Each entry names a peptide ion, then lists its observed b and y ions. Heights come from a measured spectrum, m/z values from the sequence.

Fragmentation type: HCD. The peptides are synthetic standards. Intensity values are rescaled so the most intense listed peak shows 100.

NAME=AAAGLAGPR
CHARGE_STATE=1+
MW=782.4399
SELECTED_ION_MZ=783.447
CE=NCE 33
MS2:
mz[175.119]=55 y1
mz[271.140]=69 b4
mz[272.172]=20 y2
mz[329.193]=29 y3
mz[384.224]=100 b5
mz[400.230]=24 y4
mz[455.261]=46 b6
mz[512.283]=27 b7
mz[641.373]=16 y7

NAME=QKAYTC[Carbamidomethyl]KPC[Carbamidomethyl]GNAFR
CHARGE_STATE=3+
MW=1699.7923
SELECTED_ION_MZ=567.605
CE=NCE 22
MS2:
mz[175.119]=3 y1
mz[257.161]=4 b2
mz[328.198]=8 b3
mz[393.224]=1 y3
mz[411.190]=18 y7++
mz[440.721]=3 b7++
mz[475.237]=5 y8++
mz[491.261]=1 b4
mz[555.253]=16 y9++
mz[564.289]=2 y5
mz[605.776]=34 y10++
mz[687.308]=37 y11++
mz[722.827]=100 y12++
mz[724.320]=1 y6
mz[752.340]=1 b6
mz[763.848]=1 b13++
mz[786.874]=3 y13++
mz[821.372]=16 y7
mz[880.435]=2 b7

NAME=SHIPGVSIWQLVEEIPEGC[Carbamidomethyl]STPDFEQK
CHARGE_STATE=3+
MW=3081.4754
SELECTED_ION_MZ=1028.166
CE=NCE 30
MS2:
mz[147.113]=3 y1
mz[225.098]=19 b2
mz[275.171]=4 y2
mz[338.182]=45 b3
mz[489.264]=5 b9++
mz[551.282]=7 y4
mz[553.293]=22 b10++
mz[591.325]=13 b6
mz[609.835]=21 b11++
mz[659.369]=13 b12++
mz[678.357]=4 b7
mz[697.798]=39 y12++
mz[763.362]=53 y6
mz[788.412]=6 b14++
mz[791.441]=20 b8
mz[864.410]=7 y7
mz[951.442]=5 y8
mz[977.520]=5 b9
mz[1105.579]=19 b10
mz[1168.494]=19 y10
mz[1218.663]=19 b11
mz[1317.731]=7 b12
mz[1394.589]=100 y12
mz[1575.817]=14 b14

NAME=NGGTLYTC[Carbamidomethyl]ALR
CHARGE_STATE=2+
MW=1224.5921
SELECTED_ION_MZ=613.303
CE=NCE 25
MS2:
mz[172.072]=20 b2
mz[175.119]=15 y1
mz[229.093]=18 b3
mz[288.203]=13 y2
mz[330.141]=36 b4
mz[443.225]=10 b5
mz[519.271]=20 y4
mz[527.771]=8 y9++
mz[620.318]=61 y5
mz[783.382]=100 y6
mz[896.466]=63 y7
mz[997.514]=28 y8
mz[1054.535]=14 y9

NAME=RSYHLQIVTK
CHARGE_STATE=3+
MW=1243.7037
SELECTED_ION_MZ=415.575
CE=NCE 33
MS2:
mz[147.113]=15 y1
mz[244.140]=3 b2
mz[248.160]=17 y2
mz[272.635]=20 b4++
mz[329.177]=13 b5++
mz[347.229]=8 y3
mz[351.231]=1 y6++
mz[393.206]=100 b6++
mz[407.204]=28 b3
mz[419.761]=1 y7++
mz[449.748]=16 b7++
mz[460.313]=5 y4
mz[499.283]=1 b8++
mz[544.263]=45 b4
mz[549.806]=1 b9++
mz[588.372]=4 y5
mz[657.347]=19 b5
mz[701.456]=3 y6
mz[785.405]=10 b6
mz[898.489]=2 b7